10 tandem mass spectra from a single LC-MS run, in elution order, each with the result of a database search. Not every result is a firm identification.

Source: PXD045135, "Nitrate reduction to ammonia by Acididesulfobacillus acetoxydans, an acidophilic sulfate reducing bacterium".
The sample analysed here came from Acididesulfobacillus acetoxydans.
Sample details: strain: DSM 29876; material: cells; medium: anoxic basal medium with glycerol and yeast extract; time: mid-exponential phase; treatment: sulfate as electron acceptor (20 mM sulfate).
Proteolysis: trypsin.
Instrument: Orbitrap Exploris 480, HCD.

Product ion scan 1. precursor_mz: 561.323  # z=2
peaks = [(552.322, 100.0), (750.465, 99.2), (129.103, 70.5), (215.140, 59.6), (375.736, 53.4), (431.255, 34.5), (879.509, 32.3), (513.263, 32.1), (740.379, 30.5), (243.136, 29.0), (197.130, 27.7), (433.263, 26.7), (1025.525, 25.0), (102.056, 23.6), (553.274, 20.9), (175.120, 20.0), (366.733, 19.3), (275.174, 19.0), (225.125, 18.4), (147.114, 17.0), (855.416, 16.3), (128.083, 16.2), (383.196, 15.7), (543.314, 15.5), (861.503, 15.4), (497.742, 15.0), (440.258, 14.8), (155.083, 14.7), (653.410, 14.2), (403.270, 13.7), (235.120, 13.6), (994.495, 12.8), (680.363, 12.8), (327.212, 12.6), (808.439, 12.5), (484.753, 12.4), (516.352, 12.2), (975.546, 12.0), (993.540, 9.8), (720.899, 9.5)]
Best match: EIEPHLKAGK (99%)
Explained intensity: 65%; Precursor neutral mass: 1120.631 Da; Peptide ends: one end was not made by the enzyme
Interpreted peaks: {"y1": 147.11, "y3": 275.17, "y4": 403.27, "y5": 516.35, "y6": 653.41, "y6^2": 327.21, "y7": 750.47, "y7^2": 375.74, "y8": 879.51, "y8^2": 440.26, "b2": 243.14, "b9": 975.55, "y1-H2O": 129.10, "y8-H2O": 861.50, "y8-H2O^2": 431.26, "b2-H2O": 225.13, "a1": 102.06, "a2": 215.14, "precursor-H2O^2": 552.32, "internal-PH": 235.12}

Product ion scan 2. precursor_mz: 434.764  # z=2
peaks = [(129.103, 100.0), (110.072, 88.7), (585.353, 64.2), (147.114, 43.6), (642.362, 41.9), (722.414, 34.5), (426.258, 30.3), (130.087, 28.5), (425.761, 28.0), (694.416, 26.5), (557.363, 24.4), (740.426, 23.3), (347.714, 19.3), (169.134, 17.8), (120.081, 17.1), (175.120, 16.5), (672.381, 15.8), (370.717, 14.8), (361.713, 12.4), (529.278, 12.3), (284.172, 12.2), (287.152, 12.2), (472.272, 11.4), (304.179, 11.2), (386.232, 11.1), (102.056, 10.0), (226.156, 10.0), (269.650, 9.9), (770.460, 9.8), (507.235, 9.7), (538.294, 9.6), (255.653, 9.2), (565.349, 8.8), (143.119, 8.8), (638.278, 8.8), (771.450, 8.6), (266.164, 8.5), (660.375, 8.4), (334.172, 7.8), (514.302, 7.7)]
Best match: FRPALHK (90%)
Explained intensity: 66%; Precursor neutral mass: 867.513 Da; Peptide ends: one end was not made by the enzyme
Interpreted peaks: {"y1": 147.11, "y2": 284.17, "y5": 565.35, "b2": 304.18, "b4": 472.27, "b5": 585.35, "b6": 722.41, "b6^2": 361.71, "y1-H2O": 129.10, "y1-NH3": 130.09, "y2-H2O": 266.16, "b2-NH3": 287.15, "a5": 557.36, "a6": 694.42, "precursor-H2O^2": 425.76, "immonium H": 110.07, "immonium F": 120.08, "precursor-H2O^2 isotope": 426.26}

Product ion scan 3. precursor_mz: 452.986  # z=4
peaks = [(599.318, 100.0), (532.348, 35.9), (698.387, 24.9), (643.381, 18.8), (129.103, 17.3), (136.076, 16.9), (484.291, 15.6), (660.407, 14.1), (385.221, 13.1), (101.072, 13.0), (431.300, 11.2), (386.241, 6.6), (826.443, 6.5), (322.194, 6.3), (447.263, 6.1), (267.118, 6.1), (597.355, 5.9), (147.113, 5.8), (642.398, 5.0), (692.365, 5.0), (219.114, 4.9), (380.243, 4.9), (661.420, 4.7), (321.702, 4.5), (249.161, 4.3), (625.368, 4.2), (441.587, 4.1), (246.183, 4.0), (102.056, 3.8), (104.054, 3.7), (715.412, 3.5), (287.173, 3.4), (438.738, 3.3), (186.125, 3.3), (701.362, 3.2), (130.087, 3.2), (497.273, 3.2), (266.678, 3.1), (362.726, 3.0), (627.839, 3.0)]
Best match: unassigned
Precursor neutral mass: 1807.915 Da

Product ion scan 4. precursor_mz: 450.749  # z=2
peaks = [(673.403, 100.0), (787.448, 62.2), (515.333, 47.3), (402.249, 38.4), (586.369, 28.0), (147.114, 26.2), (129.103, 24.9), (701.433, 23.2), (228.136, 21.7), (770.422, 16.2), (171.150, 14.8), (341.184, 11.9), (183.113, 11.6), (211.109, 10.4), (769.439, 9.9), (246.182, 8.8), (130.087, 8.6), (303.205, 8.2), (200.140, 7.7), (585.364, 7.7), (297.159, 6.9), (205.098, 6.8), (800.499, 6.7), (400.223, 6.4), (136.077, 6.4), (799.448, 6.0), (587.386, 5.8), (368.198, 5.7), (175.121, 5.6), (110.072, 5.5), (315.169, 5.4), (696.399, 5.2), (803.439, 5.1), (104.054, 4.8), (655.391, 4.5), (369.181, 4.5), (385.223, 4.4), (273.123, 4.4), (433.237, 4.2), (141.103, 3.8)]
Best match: TMT[Dehydrated]PEVLK (30%); or T[Dehydrated]MTPEVLK (10%)
Precursor neutral mass: 899.483 Da
Interpreted peaks, assuming the first: {"y1": 147.11, "y5": 585.36, "y7": 799.45, "y7^2": 400.22, "y1-H2O": 129.10, "y1-NH3": 130.09, "a2": 205.10, "immonium M": 104.05}

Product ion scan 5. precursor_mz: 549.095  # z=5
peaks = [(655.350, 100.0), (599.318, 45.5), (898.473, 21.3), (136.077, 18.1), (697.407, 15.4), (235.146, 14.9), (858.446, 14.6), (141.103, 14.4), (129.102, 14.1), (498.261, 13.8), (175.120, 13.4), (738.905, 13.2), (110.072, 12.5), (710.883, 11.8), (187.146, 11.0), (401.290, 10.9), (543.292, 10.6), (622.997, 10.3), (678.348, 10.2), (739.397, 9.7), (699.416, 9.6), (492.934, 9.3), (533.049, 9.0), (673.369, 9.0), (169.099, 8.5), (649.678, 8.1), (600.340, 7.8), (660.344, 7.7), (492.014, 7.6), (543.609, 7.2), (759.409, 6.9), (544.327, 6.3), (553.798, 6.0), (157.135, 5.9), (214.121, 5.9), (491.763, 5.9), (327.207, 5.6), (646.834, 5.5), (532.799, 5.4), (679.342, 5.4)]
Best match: YVTLNSVPAPHRLPAEHGQEGAQLR picked at isotope +1 (90%)
Explained intensity: 62%; Precursor neutral mass: 2740.439 Da (M+1 peak)
Interpreted peaks: {"y1": 175.12, "y5": 544.33, "y6": 673.37, "y8": 858.45, "y9^2": 498.26, "y16^2": 898.47, "y16^3": 599.32, "y17^3": 623.00, "y18^3": 655.35, "b6": 678.35, "b6-H2O": 660.34, "b7-H2O": 759.41, "a2": 235.15, "internal-PA-CO": 141.10, "internal-PA": 169.10, "immonium H": 110.07, "immonium Y": 136.08}

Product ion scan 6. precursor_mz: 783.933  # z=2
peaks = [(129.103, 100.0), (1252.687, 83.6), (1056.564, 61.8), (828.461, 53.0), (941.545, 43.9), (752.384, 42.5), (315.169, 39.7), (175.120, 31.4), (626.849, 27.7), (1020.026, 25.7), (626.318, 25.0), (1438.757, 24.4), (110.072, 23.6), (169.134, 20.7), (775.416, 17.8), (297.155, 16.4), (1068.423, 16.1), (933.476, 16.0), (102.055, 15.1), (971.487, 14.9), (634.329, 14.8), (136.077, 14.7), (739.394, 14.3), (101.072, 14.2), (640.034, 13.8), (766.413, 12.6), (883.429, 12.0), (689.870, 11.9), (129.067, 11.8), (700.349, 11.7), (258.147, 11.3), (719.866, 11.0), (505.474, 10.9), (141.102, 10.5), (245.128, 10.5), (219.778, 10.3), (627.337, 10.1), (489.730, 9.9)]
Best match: KGEPVDIT[Dehydrated]TDGLLAR (15%); or KGEPVDITT[Dehydrated]DGLLAR (15%); or KGEPVDITTD[Dehydrated]GLLAR (10%)
Precursor neutral mass: 1565.851 Da
Interpreted peaks, assuming the first: {"y1": 175.12, "y8": 828.46, "y9": 941.55, "y10": 1056.56, "y12": 1252.69, "y12^2": 626.85, "y14": 1438.76, "b3": 315.17, "b6": 626.32, "b7": 739.39, "y6-NH3": 627.34, "b3-H2O": 297.16, "precursor-NH3^2": 775.42, "immonium E": 102.06}

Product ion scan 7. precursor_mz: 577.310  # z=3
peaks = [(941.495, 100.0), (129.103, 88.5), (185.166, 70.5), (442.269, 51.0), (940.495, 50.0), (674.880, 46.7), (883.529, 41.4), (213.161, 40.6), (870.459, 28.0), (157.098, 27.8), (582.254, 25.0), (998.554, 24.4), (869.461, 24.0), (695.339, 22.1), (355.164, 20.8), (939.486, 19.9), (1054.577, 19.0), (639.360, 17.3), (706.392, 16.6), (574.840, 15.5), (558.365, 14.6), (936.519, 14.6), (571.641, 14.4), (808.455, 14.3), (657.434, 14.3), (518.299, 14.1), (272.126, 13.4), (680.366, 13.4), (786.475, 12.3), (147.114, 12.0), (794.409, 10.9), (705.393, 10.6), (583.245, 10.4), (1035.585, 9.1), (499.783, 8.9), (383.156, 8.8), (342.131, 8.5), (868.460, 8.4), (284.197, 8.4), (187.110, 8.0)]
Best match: QGD[Dehydrated]VAEIVQKEFKEK (80%)
Precursor neutral mass: 1728.908 Da
Interpreted peaks: {"y1": 147.11, "y5": 680.37, "y6": 808.46, "y7": 936.52, "y8": 1035.59, "y8^2": 518.30, "y9^2": 574.84, "y10^2": 639.36, "y11^2": 674.88, "b6": 582.25, "b7": 695.34, "b8": 794.41, "y1-H2O": 129.10, "precursor-NH3^3": 571.64}

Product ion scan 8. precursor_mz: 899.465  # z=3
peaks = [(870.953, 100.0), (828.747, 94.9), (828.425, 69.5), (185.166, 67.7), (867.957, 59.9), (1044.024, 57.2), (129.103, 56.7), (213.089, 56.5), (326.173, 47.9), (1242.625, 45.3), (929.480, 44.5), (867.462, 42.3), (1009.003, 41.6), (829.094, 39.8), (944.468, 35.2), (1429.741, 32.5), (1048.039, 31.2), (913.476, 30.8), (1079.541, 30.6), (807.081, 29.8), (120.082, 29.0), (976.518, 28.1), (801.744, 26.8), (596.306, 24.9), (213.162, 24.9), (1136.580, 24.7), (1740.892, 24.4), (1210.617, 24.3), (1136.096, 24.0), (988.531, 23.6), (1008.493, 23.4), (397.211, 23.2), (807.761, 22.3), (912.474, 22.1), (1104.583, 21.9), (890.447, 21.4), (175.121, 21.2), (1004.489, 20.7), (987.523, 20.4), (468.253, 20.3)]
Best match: VIPDLAAQM[Oxidation]PTISNNGKTYTFELR picked at isotope +1 (90%)
Explained intensity: 57%; Precursor neutral mass: 2695.373 Da (M+1 peak)
Interpreted peaks: {"y1": 175.12, "y6": 828.43, "y7": 929.48, "y12": 1429.74, "y15": 1740.89, "y15^2": 870.95, "y16^2": 944.47, "y17^2": 1008.49, "y18^2": 1044.02, "y19^2": 1079.54, "y20^2": 1136.10, "b2": 213.16, "y10-H2O": 1210.62, "y16-CH4SO^2": 912.47, "b11-NH3": 1136.58, "a2": 185.17, "internal-PD": 213.09, "internal-IPD": 326.17, "internal-PDLA": 397.21, "internal-PDLAAQ": 596.31, "immonium F": 120.08, "y17^2 isotope": 1009.00}

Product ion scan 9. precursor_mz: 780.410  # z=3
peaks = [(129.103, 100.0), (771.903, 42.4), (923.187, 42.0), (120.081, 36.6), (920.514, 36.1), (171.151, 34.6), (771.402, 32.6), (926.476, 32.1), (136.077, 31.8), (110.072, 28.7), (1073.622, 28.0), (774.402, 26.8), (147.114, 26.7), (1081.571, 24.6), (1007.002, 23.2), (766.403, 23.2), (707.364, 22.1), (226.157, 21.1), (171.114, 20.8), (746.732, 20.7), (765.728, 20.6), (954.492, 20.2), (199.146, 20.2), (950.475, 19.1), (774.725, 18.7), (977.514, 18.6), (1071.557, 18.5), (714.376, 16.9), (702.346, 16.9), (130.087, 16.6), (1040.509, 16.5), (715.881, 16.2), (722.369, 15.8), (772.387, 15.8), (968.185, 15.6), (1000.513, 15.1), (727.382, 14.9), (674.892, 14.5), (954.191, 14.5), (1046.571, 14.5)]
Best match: TPKLDELEHGPW[Oxidation]PSFVTEIK (35%)
Precursor neutral mass: 2338.208 Da
Interpreted peaks: {"y1": 147.11, "y8": 920.51, "y12^2": 707.36, "y16^2": 950.48, "y17^2": 1007.00, "y18^3": 714.38, "b8": 926.48, "b18^2": 1040.51, "y1-H2O": 129.10, "y1-NH3": 130.09, "a2": 171.11, "precursor-H2O^3": 774.40, "precursor-NH3^3": 774.73, "immonium H": 110.07, "immonium F": 120.08}

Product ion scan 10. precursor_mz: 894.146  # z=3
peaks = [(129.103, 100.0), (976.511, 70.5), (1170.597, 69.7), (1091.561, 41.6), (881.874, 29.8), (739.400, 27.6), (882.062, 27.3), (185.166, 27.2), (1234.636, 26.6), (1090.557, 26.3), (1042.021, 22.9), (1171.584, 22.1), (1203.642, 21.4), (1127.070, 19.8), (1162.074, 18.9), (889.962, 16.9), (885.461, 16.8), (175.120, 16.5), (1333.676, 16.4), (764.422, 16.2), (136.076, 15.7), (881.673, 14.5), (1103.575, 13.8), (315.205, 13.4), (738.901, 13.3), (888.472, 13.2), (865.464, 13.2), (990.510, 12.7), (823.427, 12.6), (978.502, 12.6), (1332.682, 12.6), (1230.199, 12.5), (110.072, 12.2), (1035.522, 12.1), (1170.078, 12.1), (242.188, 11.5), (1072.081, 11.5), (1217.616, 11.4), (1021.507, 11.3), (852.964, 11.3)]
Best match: VLKSAVANAEHN[Deamidated]LELNPDELFVTR (45%); or VLKSAVAN[Deamidated]AEHNLELNPDELFVTR (35%)
Precursor neutral mass: 2679.416 Da
Interpreted peaks, assuming the first: {"y1": 175.12, "y6": 764.42, "y8": 976.51, "y9": 1090.56, "y10": 1203.64, "y11": 1332.68, "y18^2": 1042.02, "y19^2": 1091.56, "y20^2": 1127.07, "y21^2": 1170.60, "y22^2": 1234.64, "y22^3": 823.43, "b14^2": 739.40, "b16^2": 852.96, "y21-NH3^2": 1162.07, "b11-NH3": 1103.58, "b12-H2O": 1217.62, "a2": 185.17, "precursor-NH3^3": 888.47, "internal-LK": 242.19, "immonium H": 110.07, "y11 isotope": 1333.68}